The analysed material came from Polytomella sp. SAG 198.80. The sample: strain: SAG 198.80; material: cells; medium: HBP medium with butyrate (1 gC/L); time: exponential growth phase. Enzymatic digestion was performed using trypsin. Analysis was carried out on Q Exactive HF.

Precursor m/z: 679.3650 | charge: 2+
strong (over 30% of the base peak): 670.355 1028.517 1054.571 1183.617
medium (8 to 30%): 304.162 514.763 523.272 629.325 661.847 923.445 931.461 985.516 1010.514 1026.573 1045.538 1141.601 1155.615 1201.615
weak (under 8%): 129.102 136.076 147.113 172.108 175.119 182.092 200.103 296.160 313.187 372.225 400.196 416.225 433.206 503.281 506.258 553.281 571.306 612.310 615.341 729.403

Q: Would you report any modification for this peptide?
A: Negative.

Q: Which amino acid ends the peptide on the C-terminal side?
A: Arginine (R)

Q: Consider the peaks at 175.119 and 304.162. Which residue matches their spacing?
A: The spacing comes out at 129.043. That corresponds to glutamate (E), residue mass 129.043.

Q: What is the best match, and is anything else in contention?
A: {"QALPYRPVEER": "confident, 99%"}

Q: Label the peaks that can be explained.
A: 175.12: y1; 304.16: y2; 433.21: y3; 629.33: y5; 1045.54: y8; 523.27: y8++; 615.34: y10++; 200.10: b2; 313.19: b3; 729.40: b6; 1054.57: b9; 1183.62: b10; 931.46: y7-NH3; 1028.52: y8-NH3; 514.76: y8-NH3++; 1141.60: y9-NH3; 571.31: y9-NH3++; 182.09: b2-H2O; 296.16: b3-NH3; 172.11: a2; 1026.57: a9; 1155.62: a10; 670.36: p-H2O++; 136.08: Y immonium

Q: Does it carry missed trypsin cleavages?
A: None present.

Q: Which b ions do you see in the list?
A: b2, b3, b6, b9 and b10.

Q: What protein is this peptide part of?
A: Glutamate synthase (PPAR00522_LOCUS19646, A0A7S0VFS1, Polytomella parva), residues 44 to 54; the same sequence is also encoded elsewhere (other genes: 1).

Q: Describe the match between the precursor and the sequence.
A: Error in ppm: +0.3 (calculated m/z 679.3648).